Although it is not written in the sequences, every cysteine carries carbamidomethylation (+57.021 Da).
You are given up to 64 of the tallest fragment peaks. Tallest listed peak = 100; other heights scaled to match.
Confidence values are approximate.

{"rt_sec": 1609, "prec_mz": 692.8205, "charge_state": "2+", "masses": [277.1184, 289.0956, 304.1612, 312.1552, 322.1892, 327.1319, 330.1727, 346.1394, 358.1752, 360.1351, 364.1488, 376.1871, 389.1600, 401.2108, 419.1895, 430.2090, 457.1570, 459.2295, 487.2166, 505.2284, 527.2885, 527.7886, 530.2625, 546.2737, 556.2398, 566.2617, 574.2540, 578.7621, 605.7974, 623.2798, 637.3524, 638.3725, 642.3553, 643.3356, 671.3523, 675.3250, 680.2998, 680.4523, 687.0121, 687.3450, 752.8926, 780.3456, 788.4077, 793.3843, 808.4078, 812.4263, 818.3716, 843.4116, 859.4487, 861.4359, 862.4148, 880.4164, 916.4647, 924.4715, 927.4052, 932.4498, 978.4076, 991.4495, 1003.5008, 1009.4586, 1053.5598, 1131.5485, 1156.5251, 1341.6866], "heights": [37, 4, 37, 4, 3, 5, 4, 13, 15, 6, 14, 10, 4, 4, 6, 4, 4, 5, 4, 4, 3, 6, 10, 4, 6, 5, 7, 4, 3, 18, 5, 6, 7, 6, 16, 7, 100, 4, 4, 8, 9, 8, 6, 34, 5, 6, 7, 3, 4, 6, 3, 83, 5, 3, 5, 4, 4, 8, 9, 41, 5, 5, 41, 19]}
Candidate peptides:
* EVFESLGGFDER | almost certain
PTMs: none
Theoretical neutral mass: 1383.6307 Da
Intensity explained: 65%
Bond coverage: 9 of 11
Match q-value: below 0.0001
Organism: Myxococcus xanthus
Residues whose order the peaks leave open: E1-V2, E11-R12
Peak annotations:
m/z 680.2998: y_6
m/z 880.4164: y_8
m/z 1009.4586: y_9
m/z 1156.5251: y_10
m/z 304.1612: y_2
m/z 277.1184: int. FE
m/z 793.3843: y_7
m/z 623.2798: y_5
m/z 358.1752: b_3-H2O
m/z 364.1488: int. FES
m/z 346.1394: int. FES-H2O
m/z 376.1871: b_3
m/z 991.4495: y_9-H2O
m/z 574.2540: b_5-H2O
m/z 419.1895: y_3
m/z 566.2617: y_4
m/z 487.2166: b_4-H2O
m/z 505.2284: b_4
m/z 578.7621: y_10++
m/z 862.4148: y_8-H2O

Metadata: Organism of origin: Myxococcus xanthus DK 1622. Experimental condition: strain: DK1622 background; material: cells. Cleaved with trypsin. How were the spectra acquired? On Orbitrap Exploris 480, using HCD.